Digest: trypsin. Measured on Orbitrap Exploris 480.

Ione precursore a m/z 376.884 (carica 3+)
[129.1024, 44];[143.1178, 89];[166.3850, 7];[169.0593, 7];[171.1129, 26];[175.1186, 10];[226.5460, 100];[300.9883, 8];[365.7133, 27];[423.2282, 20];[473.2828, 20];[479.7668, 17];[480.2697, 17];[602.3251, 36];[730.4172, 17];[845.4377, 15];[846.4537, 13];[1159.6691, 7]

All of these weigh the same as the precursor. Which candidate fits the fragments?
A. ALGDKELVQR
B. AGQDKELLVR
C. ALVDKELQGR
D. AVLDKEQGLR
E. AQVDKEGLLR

The answer is AVLDKEQGLR, option D.

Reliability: 0.99
Ion assignments: 143.1178 (a2) | 171.1129 (b2) | 175.1186 (y1) | 365.7133 (y6²⁺) | 423.2282 (y7²⁺) | 473.2828 (y4) | 479.7668 (y8²⁺) | 480.2697 (y8²⁺ 13C) | 602.3251 (y5) | 730.4172 (y6) | 845.4377 (y7)